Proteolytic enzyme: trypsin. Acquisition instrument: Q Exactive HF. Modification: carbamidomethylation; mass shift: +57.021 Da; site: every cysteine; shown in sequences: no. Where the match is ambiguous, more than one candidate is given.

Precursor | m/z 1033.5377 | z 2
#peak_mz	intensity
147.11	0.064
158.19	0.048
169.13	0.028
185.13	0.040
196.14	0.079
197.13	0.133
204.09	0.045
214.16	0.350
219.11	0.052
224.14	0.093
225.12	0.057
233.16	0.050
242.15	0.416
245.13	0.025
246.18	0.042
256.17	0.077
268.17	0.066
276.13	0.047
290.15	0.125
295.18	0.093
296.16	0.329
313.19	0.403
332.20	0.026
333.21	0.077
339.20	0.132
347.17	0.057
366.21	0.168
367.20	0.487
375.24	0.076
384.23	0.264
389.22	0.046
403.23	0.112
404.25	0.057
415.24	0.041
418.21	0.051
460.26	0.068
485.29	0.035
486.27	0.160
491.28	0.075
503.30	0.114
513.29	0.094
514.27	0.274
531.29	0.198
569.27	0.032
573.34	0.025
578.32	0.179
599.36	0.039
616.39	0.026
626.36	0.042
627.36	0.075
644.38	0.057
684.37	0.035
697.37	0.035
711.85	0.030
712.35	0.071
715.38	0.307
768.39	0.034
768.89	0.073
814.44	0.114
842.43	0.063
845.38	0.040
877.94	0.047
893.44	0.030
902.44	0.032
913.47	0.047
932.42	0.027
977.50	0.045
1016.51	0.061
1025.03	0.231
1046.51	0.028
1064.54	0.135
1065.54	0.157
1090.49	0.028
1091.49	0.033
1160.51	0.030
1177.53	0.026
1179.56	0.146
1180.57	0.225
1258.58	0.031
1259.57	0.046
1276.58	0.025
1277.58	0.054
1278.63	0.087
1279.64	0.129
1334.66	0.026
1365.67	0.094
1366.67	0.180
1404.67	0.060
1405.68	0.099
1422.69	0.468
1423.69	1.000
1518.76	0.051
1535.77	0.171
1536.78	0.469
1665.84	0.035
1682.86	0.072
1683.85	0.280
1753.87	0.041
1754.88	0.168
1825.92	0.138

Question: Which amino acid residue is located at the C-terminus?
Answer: Lysine (K).

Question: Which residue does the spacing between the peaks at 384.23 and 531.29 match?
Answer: Gap: 147.06 | Match: phenylalanine (F) | Residue mass: 147.07

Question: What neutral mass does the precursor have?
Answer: M = (m/z − 1.00728) × 2 = 2065.061 Da.

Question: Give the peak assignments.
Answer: y1 at 147.11, int(LA) at 185.13, a2 at 214.16, int(AF) at 219.11, b2-H2O at 224.14, b2-NH3 at 225.12, b2 at 242.15, y2 at 246.18, int(LAA) at 256.17, int(AAF) at 290.15, b3-H2O at 295.18, b3-NH3 at 296.16, b3 at 313.19, int(AFI) at 332.20, y3 at 333.21, b4-H2O at 366.21, b4-NH3 at 367.20, b4 at 384.23, int(AFIG) at 389.22, int(LAAF) at 403.23, y5 at 491.28, a5 at 503.30, b5-H2O at 513.29, b5-NH3 at 514.27, b5 at 531.29, y6 at 578.32, a6 at 616.39, b6-H2O at 626.36, b6-NH3 at 627.36, b6 at 644.38, b7-NH3 at 684.37, y7-H2O at 697.37, y14^2 at 711.85, y7 at 715.38, y15^2 at 768.39, y8 at 814.44, b18-NH3^2 at 902.44, y9 at 977.50, precursor-NH3^2 at 1025.03, y10 at 1064.54, y10 M+1 at 1065.54, y11 at 1179.56, y12 at 1278.63, y12 M+1 at 1279.64, b13-NH3 at 1334.66, y13 at 1365.67, y14-H2O at 1404.67, y14-H2O M+1 at 1405.68, y14 at 1422.69, y15-NH3 at 1518.76, y15 at 1535.77, y17 at 1753.87

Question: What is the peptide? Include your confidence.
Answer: QLAAFIGSVDSYVHSSASVK
ID confidence: 99%

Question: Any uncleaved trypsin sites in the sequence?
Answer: Missed cleavages: none.

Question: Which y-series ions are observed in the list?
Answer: y1, y2, y3, y5, y6, y7, y8, y9, y10, y11, y12, y13, y14, y15 and y17.